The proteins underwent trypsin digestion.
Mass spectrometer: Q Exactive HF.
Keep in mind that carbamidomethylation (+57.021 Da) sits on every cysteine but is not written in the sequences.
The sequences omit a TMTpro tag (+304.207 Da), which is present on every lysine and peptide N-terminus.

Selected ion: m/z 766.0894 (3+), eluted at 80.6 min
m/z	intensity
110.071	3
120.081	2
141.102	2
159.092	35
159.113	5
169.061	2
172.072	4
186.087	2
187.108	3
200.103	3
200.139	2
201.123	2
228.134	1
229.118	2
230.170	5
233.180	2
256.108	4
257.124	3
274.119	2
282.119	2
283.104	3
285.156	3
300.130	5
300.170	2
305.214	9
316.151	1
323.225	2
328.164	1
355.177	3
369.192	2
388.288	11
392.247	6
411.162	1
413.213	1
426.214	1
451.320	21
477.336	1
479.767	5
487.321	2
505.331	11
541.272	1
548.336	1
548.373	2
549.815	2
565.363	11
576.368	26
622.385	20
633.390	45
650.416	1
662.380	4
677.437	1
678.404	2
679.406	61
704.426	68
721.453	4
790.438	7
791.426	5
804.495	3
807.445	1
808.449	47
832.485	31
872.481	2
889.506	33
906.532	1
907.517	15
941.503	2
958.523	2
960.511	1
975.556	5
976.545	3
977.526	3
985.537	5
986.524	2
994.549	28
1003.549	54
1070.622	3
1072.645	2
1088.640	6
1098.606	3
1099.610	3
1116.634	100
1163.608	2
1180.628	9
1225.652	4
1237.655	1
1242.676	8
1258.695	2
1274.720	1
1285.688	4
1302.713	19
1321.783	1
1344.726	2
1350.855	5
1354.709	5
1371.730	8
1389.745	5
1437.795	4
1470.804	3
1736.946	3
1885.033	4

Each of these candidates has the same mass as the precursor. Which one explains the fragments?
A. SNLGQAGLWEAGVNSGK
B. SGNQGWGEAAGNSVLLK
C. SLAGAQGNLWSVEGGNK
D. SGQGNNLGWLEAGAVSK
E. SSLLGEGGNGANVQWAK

C, peptide SLAGAQGNLWSVEGGNK. Matched ions (b and y): 2 for A, 2 for B, 19 for C, 2 for D and 2 for E.

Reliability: 0.99
Peak labels: y1 +K 451.320 | y2 +N 565.363 | y3 +G 622.385 | y4 +G 679.406 | y5 +E 808.449 | y6 +V 907.517 | y7 +S 994.549 | y8 +W 1180.628 | b1 +S 392.247 | b2 +L 505.331 | b3 +A 576.368 | b4 +G 633.390 | b5 +A 704.426 | b6 +Q 832.485 | b7 +G 889.506 | b8 +N 1003.549 | b9 +L 1116.634 | b10 +W 1302.713 | b11 +S 1389.745 | y2-NH3 548.336 | y4-NH3 662.380 | y5-H2O 790.438 | y5-NH3 791.426 | y7-H2O 976.545 | y7-NH3 977.526 | y8-NH3 1163.608 | b2-H2O 487.321 | b7-NH3 872.481 | b8-H2O 985.537 | b8-NH3 986.524 | b9-NH3 1099.610 | b10-NH3 1285.688 | b11-H2O 1371.730 | b12-H2O 1470.804 | a2 477.336 | a3 548.373 | a6 804.495 | a8 975.556 | a9 1088.640 | a10 1274.720 | int. SV-CO 159.113 | int. GN 172.072 | int. QG 186.087 | int. SV 187.108 | int. AQ 200.103 | int. NL-CO 200.139 | int. VE-CO 201.123 | int. NL 228.134 | int. VE 229.118 | int. WS-H2O 256.108 | int. GAQ 257.124 | int. WS 274.119 | int. GNL 285.156 | int. QGN 300.130 | int. LW 300.170 | int. SVE 316.151 | int. AGAQ 328.164 | int. QGNL 413.213 | imm W 159.092 | whole tag 305.214